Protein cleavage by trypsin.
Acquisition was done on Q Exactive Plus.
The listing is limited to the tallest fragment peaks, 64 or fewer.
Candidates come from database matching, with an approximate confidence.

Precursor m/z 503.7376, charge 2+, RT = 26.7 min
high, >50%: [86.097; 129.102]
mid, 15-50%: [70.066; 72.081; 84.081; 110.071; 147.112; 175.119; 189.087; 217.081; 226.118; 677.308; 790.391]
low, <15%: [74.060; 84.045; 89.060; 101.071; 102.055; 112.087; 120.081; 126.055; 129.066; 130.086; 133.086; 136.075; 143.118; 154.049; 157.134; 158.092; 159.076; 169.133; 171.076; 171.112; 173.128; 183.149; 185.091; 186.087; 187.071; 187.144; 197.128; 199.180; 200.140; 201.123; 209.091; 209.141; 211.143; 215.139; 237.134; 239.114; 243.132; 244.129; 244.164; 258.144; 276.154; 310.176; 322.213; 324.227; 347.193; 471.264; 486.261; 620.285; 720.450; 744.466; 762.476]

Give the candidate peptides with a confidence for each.
1) SELGGTDAEK [99%]

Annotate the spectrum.
74.060: Imm-T | 84.045: Imm-E-H2O | 84.081: Imm-K-NH3 | 86.097: Imm-L/I | 102.055: Imm-E | 129.102: y(1)-H2O | 130.086: y(1)-NH3 | 147.112: y(1) | 189.087: a(2) | 217.081: b(2) | 258.144: y(2)-H2O | 276.154: y(2) | 347.193: y(3) | 620.285: y(6) | 677.308: y(7) | 790.391: y(8)